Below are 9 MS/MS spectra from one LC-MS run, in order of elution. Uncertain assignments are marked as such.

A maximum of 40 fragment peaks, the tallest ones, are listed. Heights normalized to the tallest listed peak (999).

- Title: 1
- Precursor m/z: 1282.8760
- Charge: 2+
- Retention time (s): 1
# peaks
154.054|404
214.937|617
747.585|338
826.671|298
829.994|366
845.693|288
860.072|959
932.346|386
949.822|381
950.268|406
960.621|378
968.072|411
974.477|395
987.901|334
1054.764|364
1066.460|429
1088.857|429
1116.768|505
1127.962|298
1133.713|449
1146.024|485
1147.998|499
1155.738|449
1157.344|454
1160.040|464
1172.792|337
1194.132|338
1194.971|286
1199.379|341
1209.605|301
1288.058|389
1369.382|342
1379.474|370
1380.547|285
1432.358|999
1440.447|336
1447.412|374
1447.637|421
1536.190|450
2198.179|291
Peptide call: no confident match

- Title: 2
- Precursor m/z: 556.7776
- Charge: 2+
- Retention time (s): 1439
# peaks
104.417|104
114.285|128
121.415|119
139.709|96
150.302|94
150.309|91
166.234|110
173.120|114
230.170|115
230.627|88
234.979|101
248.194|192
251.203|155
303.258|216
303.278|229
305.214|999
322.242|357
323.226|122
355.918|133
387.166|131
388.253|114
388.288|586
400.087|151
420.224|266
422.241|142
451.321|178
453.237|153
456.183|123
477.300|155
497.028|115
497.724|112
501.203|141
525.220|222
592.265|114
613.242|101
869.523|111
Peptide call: unassigned

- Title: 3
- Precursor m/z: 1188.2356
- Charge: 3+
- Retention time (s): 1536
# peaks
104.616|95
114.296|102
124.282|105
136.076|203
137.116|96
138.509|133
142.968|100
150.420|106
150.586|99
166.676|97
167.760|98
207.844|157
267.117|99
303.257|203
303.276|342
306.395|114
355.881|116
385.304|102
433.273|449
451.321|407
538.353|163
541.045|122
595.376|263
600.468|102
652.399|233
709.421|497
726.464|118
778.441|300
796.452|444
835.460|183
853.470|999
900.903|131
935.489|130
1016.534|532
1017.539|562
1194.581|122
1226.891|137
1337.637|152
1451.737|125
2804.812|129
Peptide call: unknown

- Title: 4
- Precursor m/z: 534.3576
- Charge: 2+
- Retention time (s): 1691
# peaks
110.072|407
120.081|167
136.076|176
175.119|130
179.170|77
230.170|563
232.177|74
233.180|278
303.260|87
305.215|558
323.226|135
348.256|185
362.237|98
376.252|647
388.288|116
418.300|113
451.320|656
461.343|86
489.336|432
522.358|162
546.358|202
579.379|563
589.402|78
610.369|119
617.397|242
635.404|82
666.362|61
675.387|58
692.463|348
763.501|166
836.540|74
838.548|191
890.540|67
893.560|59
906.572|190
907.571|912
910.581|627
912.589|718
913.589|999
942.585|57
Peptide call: unassigned

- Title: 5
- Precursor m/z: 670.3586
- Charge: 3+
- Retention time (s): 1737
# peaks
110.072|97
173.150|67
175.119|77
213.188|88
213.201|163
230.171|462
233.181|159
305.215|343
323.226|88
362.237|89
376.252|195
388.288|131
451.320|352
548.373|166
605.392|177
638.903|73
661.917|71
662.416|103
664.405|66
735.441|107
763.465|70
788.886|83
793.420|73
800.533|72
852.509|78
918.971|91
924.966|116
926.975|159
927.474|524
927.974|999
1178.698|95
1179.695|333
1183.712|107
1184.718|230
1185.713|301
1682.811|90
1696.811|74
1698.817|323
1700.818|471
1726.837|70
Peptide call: unidentified

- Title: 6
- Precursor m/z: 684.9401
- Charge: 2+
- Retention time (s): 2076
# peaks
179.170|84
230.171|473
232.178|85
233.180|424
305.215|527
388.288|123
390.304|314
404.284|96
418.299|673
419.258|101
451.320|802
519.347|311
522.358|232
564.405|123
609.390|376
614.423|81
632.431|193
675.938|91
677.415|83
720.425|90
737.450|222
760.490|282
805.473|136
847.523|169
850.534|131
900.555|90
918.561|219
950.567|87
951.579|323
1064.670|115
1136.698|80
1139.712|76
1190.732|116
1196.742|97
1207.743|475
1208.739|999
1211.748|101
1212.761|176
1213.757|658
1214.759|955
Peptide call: [TMTpro]-LTLQSAK[TMTpro] (good, 90%)
Calculated monoisotopic mass: 1367.8633 Da
Precursor mass error: +1.7 ppm
Share of listed intensity explained: 48%
Bonds covered: 6 of 6
From protein: Merlin (NF2, P35240)
Order taken from the database: none
Annotation:
mz,ion
451.320,y1
522.358,y2
609.390,y3
737.450,y4
850.534,y5
951.579,y6
418.299,b1
519.347,b2
632.431,b3
760.490,b4
847.523,b5
918.561,b6
720.425,y4-NH3
614.423,b3-H2O
900.555,b6-H2O
390.304,a1
675.938,p-H2O++
305.215,whole tag

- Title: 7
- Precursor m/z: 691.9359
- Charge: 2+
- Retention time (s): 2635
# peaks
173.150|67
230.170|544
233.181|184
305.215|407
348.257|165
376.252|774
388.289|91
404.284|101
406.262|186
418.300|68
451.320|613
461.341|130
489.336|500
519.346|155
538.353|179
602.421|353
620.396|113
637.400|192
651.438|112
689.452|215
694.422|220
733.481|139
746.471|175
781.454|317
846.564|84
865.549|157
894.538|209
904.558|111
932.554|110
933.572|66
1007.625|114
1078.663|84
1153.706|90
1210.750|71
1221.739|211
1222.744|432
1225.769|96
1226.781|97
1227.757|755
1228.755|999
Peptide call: [TMTpro]-ALSLGWK[TMTpro] (tentative, 45%); or [TMTpro]-ALLSGWK[TMTpro] (speculative, 35%)
These differ by one swap of neighbours.
Annotation (best match):
mz,ion
451.320,y1
637.400,y2
694.422,y3
894.538,y5
1007.625,y6
376.252,b1
489.336,b2
689.452,b4
746.471,b5
932.554,b6
348.257,a1
461.341,a2
904.558,a6
305.215,whole tag

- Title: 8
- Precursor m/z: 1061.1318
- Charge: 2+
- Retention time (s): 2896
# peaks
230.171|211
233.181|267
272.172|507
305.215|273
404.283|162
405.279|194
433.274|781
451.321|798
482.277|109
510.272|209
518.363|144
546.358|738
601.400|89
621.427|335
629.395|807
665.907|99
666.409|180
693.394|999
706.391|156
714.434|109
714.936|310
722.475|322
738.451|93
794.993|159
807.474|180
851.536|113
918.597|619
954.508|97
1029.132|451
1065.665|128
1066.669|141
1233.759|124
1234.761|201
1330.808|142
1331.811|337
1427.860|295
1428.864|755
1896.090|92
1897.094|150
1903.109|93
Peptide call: unidentified

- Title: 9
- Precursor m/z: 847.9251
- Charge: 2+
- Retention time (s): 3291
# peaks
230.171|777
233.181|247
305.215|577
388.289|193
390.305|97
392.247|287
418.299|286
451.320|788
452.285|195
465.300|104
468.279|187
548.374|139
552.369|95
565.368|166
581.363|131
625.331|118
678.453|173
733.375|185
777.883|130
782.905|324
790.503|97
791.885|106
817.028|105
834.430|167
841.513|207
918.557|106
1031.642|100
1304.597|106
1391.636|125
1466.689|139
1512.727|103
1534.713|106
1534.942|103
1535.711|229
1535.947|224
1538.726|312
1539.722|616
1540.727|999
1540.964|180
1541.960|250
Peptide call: no reliable match

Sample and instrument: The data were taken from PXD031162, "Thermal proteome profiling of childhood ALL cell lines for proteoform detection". The material is from Homo sapiens. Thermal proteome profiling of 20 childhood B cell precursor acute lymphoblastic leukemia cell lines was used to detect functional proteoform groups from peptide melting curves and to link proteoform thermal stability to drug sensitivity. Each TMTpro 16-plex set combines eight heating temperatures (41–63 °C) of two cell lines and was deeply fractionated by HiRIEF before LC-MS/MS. Cells heated 3 min at 8 temperatures (41–63 °C), freeze-thaw lysis, soluble fraction digested with Lys-C/trypsin, TMTpro 16-plex labeled (two cell lines per set), HiRIEF fractionation (pI 3-10), nanoLC C18 on Q Exactive HF, DDA top5 HCD. Experimental condition: material: cells; health: childhood B cell precursor acute lymphoblastic leukemia; extract: soluble protein after heat treatment; fraction: 56. Peptides were generated by digestion with trypsin. Mass spectrometer Q Exactive HF, fragmentation HCD.